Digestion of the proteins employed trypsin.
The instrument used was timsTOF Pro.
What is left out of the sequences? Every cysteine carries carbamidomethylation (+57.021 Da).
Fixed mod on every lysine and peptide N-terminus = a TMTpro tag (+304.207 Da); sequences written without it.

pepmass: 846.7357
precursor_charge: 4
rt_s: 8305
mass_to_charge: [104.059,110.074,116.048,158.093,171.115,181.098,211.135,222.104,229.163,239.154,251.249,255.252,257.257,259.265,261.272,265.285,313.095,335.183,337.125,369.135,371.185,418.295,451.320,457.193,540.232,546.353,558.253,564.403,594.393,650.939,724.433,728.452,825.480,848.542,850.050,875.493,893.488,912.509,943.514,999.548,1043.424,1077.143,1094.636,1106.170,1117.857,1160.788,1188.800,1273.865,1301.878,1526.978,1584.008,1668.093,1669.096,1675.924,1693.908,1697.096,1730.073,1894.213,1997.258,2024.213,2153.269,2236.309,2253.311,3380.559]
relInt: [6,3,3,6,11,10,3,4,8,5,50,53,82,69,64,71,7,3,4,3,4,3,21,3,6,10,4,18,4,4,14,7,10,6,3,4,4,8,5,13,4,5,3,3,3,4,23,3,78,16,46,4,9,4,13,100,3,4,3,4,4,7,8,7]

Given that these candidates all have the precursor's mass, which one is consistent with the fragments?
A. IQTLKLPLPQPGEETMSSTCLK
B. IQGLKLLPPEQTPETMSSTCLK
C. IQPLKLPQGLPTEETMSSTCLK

Choice C (IQPLKLPQGLPTEETMSSTCLK). b and y ions with a match: 12 for A, 11 for B and 16 for C.

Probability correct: 99%
Fragment ions: 451.320 y1; 564.403 y2; 724.433 y3; 825.480 y4; 912.509 y5; 999.548 y6; 418.295 b1; 546.353 b2; 1188.800 b5; 1301.878 b6; 1526.978 b8; 1584.008 b9; 1697.096 b10; 2024.213 b13; 2153.269 b14; 1077.143 b14 2+; 2236.309 b15-H2O; 1669.096 a10; 457.193 int. PTEE